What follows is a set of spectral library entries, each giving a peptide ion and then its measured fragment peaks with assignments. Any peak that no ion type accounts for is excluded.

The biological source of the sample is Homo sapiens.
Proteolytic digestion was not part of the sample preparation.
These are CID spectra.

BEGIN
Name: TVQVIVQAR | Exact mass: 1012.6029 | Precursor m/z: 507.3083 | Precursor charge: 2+
#peak_mz,intensity,label
173.128,0.10,a(2)
201.123,0.13,b(2)
246.156,0.12,y(2)
329.182,0.28,b(3)
374.213,0.37,y(3)
407.250,1.00,y(7)^2
428.249,0.13,b(4)
473.282,0.76,y(4)
541.333,0.54,b(5)
586.367,0.63,y(5)
640.403,0.13,b(6)
685.433,0.54,y(6)
813.495,0.72,y(7)
END
Est. probability: 99%

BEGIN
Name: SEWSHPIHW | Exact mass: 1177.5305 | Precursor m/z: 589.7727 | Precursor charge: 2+
#peak_mz,intensity,label
205.097,0.20,y(1)
481.734,0.36,y(7)^2
487.728,0.82,b(8)^2
552.293,1.00,y(4)
609.240,0.19,b(5)-H2O
627.250,0.23,b(5)
776.386,0.23,y(6)
837.388,0.26,b(7)
974.442,0.34,b(8)
END
Est. probability: 99%

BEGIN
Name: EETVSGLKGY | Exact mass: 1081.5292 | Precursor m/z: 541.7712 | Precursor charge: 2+
#peak_mz,intensity,label
182.080,0.03,y(1)
239.102,0.16,y(2)
241.080,0.03,b(2)-H2O
342.129,0.09,b(3)-H2O
356.227,0.02,int(GLKG)
367.197,0.32,y(3)
441.196,0.37,b(4)-H2O
480.281,0.03,y(4)
537.302,0.12,y(5)
585.251,0.09,b(6)-H2O
624.333,1.00,y(6)
698.335,0.35,b(7)-H2O
716.346,0.02,b(7)
723.403,0.09,y(7)
824.448,0.08,y(8)
826.430,0.04,b(8)-H2O
844.442,0.09,b(8)
883.451,0.13,b(9)-H2O
END
Est. probability: 99%

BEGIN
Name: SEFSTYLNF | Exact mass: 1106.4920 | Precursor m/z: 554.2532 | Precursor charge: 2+
#peak_mz,intensity,label
166.086,0.19,y(1)
228.134,0.08,int(LN)
263.102,0.17,y(2)-NH3
277.153,0.18,int(YL)
280.128,0.75,y(2)
364.150,0.24,b(3)
391.196,0.07,int(YLN)
393.212,0.98,y(3)
451.181,0.24,b(4)
534.217,0.88,b(5)-H2O
539.247,0.07,y(4)-NH3
657.324,0.24,y(5)
697.283,0.22,b(6)-H2O
715.291,1.00,b(6)
744.354,0.22,y(6)
810.365,0.10,b(7)-H2O
828.375,0.73,b(7)
891.425,0.26,y(7)
924.405,0.07,b(8)-H2O
942.419,0.84,b(8)
END
Est. probability: 99%

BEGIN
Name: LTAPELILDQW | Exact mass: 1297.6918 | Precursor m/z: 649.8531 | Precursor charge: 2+
#peak_mz,intensity,label
448.181,0.06,y(3)
561.265,0.94,y(4)
625.354,0.17,b(6)
674.349,0.17,y(5)
720.431,0.13,b(7)-H2O
738.438,1.00,b(7)
787.439,0.05,y(6)
851.520,0.24,b(8)
1013.533,0.05,y(8)
1094.613,0.06,b(10)
END
Est. probability: 99%